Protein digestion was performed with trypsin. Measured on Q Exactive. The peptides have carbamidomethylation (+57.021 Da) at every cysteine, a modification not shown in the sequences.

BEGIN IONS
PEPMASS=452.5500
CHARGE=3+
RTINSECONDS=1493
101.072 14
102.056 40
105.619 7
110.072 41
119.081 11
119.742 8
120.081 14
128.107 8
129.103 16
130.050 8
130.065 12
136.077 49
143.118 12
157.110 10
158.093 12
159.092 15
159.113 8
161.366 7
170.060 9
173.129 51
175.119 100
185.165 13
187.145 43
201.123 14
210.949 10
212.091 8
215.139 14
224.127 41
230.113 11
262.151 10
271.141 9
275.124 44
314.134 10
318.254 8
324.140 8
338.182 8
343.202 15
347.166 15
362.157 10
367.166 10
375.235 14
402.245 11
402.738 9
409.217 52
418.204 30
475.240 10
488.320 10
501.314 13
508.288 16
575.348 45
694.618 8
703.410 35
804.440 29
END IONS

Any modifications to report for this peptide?
No reportable modification.

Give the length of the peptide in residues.
11 residues in total.

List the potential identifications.
HHSLEEDVAYR
Match probability: 99%

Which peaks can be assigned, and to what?
y1 175.119
y3 409.217
immonium Y 136.077
b2 275.124
immonium H 110.072
immonium E 102.056
y4 508.288
y1-NH3 158.093
b4 475.240
b6 2+ 367.166
y1-H2O 157.110
b3 362.157
y2 338.182

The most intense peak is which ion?
m/z 175.119 is labelled y1, which refers to the last residue (R), charge 1+.